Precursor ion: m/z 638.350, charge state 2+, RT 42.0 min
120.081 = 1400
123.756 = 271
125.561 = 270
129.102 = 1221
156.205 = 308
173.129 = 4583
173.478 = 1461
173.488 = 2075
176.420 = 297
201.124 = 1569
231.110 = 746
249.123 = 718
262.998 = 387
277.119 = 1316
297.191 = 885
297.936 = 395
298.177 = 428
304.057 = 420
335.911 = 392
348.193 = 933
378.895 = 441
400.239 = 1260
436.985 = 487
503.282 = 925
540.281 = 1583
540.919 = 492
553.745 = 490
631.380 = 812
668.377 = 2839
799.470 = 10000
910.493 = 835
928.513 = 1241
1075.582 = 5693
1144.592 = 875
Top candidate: SIFEPAKGGEKL
Confidence in the match: confident
Mods: none
Calculated monoisotopic mass: 1274.6871 Da
Explained intensity: 69%
Backbone bonds with an ion: 5 of 11
Source protein: Double-stranded RNA-specific adenosine deaminase (ADAR, P55265)
Protein's organism: Homo sapiens
Precursor neutral mass: 1274.685 Da
Stretches of unproven order: S1-I2, P5-A6, G8-L12
Assigned peaks: 120.08 is imm(F) | 173.13 is a2 | 201.12 is b2 | 249.12 is int FE-28 | 277.12 is int FE | 297.19 is int PAK | 348.19 is b3 | 400.24 is y8^2+ | 503.28 is y5 | 540.28 is int PAKGGE | 631.38 is y6 | 799.47 is y8 | 928.51 is y9 | 1075.58 is y10

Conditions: The sample material stems from Homo sapiens. Sample details: run type: fraction series; strain: SK-N-MC expressing HLA-A*02:01; material: cells; health: Ewing sarcoma; treatment: untreated; extract: HLA class I peptides (bb7.2 immunoprecipitation); fraction: 8. Was there a digestion step? No, the peptides were measured without protease treatment. Instrument | Orbitrap Fusion.